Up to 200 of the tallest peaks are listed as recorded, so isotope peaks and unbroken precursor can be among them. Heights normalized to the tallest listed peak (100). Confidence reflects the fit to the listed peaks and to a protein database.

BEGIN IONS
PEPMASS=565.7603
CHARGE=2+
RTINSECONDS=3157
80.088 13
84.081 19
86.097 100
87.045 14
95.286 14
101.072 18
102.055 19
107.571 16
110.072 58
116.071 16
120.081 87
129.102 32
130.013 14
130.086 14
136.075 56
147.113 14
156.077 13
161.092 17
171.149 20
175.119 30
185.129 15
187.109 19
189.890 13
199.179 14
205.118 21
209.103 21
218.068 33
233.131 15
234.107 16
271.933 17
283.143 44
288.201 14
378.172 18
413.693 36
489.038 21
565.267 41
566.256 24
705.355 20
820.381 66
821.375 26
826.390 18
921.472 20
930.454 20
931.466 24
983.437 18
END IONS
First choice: FYDSNSELR
Certainty: confident, 99%
Competing matches: none in contention
Chemical formula: C49H71N13O18 | Calculated monoisotopic mass: 1129.5040 Da | Precursor mass error: +1.8 ppm | Matched intensity: 41% | Observed mass: 1129.506 Da
Interpreted peaks: 86.097 immonium L/I, 102.055 immonium E, 120.081 immonium F, 136.075 immonium Y, 175.119 y1, 283.143 a2, 288.201 y2, 705.355 y6, 820.381 y7, 821.375 y7 iso1, 983.437 y8

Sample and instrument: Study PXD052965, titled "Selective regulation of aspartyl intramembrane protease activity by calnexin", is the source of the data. Sample source (organism): Mus musculus. Experimental condition: material: testis; treatment: immunoprecipitation with anti-SPPL2c beads; extract: 0.5% DDM lysate, on-bead tryptic digest. Enzymatic digestion was performed using trypsin. The measurements were made on Q Exactive HF.